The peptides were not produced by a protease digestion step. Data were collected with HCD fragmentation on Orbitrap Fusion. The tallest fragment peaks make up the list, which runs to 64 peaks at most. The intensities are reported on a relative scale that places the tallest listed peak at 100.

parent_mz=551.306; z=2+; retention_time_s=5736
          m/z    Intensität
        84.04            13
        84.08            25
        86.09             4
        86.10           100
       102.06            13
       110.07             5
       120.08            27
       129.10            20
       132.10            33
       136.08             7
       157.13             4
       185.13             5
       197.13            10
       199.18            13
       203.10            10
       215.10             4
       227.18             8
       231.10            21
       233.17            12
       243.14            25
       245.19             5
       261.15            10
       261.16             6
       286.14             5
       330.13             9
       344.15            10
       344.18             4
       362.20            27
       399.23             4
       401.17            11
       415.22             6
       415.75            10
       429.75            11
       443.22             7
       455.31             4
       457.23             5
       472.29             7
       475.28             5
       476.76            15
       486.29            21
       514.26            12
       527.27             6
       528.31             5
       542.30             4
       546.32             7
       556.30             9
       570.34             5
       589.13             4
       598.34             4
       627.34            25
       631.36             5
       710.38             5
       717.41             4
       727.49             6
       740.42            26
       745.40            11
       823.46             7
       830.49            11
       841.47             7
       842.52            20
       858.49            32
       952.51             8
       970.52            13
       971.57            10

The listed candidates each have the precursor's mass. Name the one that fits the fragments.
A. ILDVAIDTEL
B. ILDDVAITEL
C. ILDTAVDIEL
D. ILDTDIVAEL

Answer: B, ILDDVAITEL. A count of matched b and y ions gives 7 for A, 12 for B, 5 for C and 5 for D.

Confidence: 99%
Peak annotations: 84.04 E-H2O immonium, 86.10 L/I immonium, 102.06 E immonium, 132.10 y1, 157.13 int. AI-CO, 185.13 int. AI, 199.18 a2, 203.10 int. TE-CO, 215.10 int. DV, 227.18 b2, 231.10 int. TE, 243.14 y2-H2O, 261.15 y2, 286.14 int. DVA, 330.13 int. DDV, 344.15 int. LDD, 344.18 y3-H2O, 362.20 y3, 399.23 int. DVAI, 401.17 int. DDVA, 415.22 int. AITE, 443.22 int. LDDV, 457.23 b4, 475.28 y4, 528.31 y5-H2O, 542.30 parent-H2O^2, 546.32 y5, 556.30 b5, 627.34 b6, 740.42 b7, 823.46 b8-H2O, 841.47 b8, 952.51 b9-H2O, 970.52 b9
Probably co-isolated: FLDVRNIIL, 2+, precursor 551.84. Ions: 245.19 y2, 261.16 b2, 631.36 b5, 727.49 y6, 745.40 b6, 842.52 y7, 858.49 b7, 971.57 b8